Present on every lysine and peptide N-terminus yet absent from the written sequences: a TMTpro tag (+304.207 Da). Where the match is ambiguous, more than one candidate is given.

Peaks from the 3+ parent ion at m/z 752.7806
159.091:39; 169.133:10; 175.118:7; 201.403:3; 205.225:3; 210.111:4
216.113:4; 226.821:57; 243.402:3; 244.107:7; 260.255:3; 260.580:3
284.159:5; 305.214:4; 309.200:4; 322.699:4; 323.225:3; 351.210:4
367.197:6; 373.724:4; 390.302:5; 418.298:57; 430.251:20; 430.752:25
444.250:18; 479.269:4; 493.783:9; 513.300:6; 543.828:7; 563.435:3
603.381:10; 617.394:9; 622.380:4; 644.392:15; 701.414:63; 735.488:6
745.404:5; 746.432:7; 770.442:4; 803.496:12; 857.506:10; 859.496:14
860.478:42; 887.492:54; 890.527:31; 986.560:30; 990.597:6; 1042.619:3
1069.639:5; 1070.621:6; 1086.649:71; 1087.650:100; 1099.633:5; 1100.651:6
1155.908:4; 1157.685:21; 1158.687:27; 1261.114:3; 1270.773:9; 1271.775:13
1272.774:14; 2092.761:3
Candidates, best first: {"LPEGWVIAPVSTVTTLIR": "secure"}
Modified residues: only the fixed ones
Calculated mass: 2255.3214 Da
Precursor error: -0.6 ppm
Bonds covered: 11 of 17
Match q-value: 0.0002
Neutral mass: 2255.320 Da
Labelled peaks:
175.12  y1 +R
603.38  y5
803.50  y7 +TV
890.53  y8 +S
1086.65  y10 +PV
543.83  y10^2
1157.69  y11 +A
1270.77  y12 +I
418.30  b1 +L
644.39  b3 +PE
701.41  b4 +G
887.49  b5 +W
986.56  b6 +V
390.30  a1
859.50  a5
216.11  int. GW-28
244.11  int. GW
284.16  int. PVS
159.09  immonium W
305.21  intact tag
1158.69  y11 iso1
1271.78  y12 iso1
1272.77  y12 iso2

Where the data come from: The protease here was trypsin. Data were collected on Orbitrap Fusion Lumos.